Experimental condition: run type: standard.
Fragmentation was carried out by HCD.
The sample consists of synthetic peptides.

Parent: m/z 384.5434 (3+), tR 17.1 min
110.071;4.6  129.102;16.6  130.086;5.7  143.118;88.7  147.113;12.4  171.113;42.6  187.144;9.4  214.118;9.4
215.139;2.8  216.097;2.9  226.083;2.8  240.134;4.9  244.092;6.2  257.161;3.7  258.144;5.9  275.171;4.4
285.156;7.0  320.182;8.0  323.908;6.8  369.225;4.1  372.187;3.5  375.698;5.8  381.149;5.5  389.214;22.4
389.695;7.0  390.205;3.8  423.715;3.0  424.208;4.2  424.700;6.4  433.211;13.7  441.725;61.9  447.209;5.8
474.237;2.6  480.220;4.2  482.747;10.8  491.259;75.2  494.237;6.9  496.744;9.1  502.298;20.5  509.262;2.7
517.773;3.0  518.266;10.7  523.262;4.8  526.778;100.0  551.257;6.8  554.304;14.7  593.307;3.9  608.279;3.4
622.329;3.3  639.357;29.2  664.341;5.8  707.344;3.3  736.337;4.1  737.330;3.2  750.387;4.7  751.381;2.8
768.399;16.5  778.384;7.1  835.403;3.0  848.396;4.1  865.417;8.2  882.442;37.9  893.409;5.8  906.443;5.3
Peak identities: 110.07 is imm H, 129.10 is y1-18, 130.09 is y1-17, 143.12 is a2, 147.11 is y1, 171.11 is b2, 214.12 is int VN, 216.10 is int NE-28, 226.08 is int NE-18, 244.09 is int NE, 257.16 is y2-18, 258.14 is y2-17, 275.17 is y2, 285.16 is int AVN, 320.18 is y5^2+, 372.19 is y3-17, 375.70 is y6-18^2+, 381.15 is int NEH, 389.21 is y3, 433.21 is y7-17^2+, 441.73 is y7^2+, 480.22 is int VNEH, 482.75 is y8-17^2+, 491.26 is y8^2+, 494.24 is int NEHL, 502.30 is y4, 517.77 is y9-18^2+, 518.27 is y9-17^2+, 526.78 is y9^2+, 622.33 is y5-17, 639.36 is y5, 750.39 is y6-18, 768.40 is y6, 865.42 is y7-17, 882.44 is y7
Suggested sequence: VAVNEHLNQK [very strong]
Mods: none; Theoretical neutral mass: 1150.6095 Da; Matched intensity: 82%; Cleavages seen: 9 of 9; Residues the ladder does not order: none